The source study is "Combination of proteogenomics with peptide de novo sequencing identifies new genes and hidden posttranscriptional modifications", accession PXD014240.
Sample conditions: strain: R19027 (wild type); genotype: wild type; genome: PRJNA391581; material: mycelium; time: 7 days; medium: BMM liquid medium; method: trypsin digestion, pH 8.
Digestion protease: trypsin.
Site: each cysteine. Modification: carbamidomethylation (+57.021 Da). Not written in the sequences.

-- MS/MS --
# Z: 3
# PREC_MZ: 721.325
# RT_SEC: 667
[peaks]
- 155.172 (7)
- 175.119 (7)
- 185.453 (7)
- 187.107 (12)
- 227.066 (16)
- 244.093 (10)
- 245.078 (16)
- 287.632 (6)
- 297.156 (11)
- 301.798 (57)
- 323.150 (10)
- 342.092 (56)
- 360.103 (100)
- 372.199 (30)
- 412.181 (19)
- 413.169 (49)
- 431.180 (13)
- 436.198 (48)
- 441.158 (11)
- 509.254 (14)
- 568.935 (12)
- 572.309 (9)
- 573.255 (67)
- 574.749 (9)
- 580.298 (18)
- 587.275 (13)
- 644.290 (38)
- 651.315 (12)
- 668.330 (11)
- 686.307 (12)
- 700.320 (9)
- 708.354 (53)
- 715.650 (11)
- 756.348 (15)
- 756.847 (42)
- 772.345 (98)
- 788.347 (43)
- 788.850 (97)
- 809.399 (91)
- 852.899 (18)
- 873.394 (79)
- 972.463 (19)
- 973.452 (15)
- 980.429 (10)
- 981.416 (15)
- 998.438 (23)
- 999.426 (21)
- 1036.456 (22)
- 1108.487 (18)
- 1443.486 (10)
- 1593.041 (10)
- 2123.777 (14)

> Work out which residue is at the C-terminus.
Arginine, R.

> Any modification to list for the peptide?
Affirmative: oxidation on M18.

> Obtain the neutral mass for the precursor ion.
2160.953 Da; that is (m/z − 1.00728) times 3.

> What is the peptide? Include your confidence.
#1 EDDVKPAQDQYTGAAHGM(+15.99)GR 99%

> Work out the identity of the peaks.
y1 = 175.119, y4 = 436.198, y5 = 573.255, y6 = 644.290, y8 = 772.345, y9 = 873.394, y10 = 1036.456, y15 2+ = 788.347, b2 = 245.078, b3 = 360.103, b5 = 587.275, b9 = 998.438, y4-CH4SO = 372.199, y5-CH4SO = 509.254, y8-CH4SO = 708.354, y9-CH4SO = 809.399, y10-CH4SO = 972.463, y15-CH4SO 2+ = 756.348, b2-H2O = 227.066, b3-H2O = 342.092, b4-H2O = 441.158, b9-H2O = 980.429, b9-NH3 = 981.416, b10-H2O = 1108.487, precursor-NH3 3+ = 715.650, QD internal = 244.093, PAQ internal = 297.156, PAQD internal = 412.181

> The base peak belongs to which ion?
The ion b3 gives the peak at m/z 360.103; it corresponds to the first 3 residues (EDD), charge 1+.

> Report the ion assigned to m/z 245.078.
m/z 245.078 is due to b2, that is, the first 2 residues (ED), charge 1+.

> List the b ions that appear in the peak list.
b2, b3, b5 and b9.